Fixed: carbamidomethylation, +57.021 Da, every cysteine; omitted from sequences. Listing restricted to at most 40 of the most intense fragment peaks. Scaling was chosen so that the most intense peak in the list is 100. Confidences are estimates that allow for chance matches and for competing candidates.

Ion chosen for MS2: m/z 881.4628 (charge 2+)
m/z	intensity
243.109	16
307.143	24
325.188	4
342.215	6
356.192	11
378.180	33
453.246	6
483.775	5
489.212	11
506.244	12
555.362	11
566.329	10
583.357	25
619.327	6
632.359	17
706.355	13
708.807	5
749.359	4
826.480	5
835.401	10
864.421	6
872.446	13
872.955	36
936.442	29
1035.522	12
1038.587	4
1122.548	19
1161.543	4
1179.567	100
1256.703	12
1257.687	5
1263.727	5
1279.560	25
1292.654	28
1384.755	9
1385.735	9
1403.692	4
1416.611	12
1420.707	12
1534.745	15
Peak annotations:
- y2 +CK, 307.143
- y3 +A, 378.180
- y4 +Q, 506.244
- y5 +I, 619.327
- y6 +S, 706.355
- y7 +E, 835.401
- y8 +T, 936.442
- y9 +V, 1035.522
- y10 +S, 1122.548
- y11 +G, 1179.567
- y12 +I, 1292.654
- y13 +Q, 1420.707
- y14 +N, 1534.745
- b3 +KVN, 342.215
- b5 +QI, 583.357
- b8 +GSV, 826.480
- b12, 1256.703
- b13 +Q, 1384.755
- y4-NH3, 489.212
- y11-H2O, 1161.543
- y13-NH3, 1403.692
- b3-NH3, 325.188
- b4-NH3, 453.246
- b5-NH3, 566.329
- a5, 555.362
- precursor-H2O++, 872.446
- precursor-NH3++, 872.955
- int NQ, 243.109
- int NQI, 356.192
Plausible peptides:
  KVNQIGSVTESIQACK: possible
  KVNQIGSVTESLQACK: possible
Leucine and isoleucine cannot be told apart here.
Measured neutral mass: 1760.911 Da

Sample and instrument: Species: Homo sapiens. Conditions of this sample: run type: fraction series; material: cell lysate tryptic digest; method: 2D SCX-RP UHPLC-MS/MS, long gradients; fraction: SCX 50 mM salt step. Fragmentation: HCD.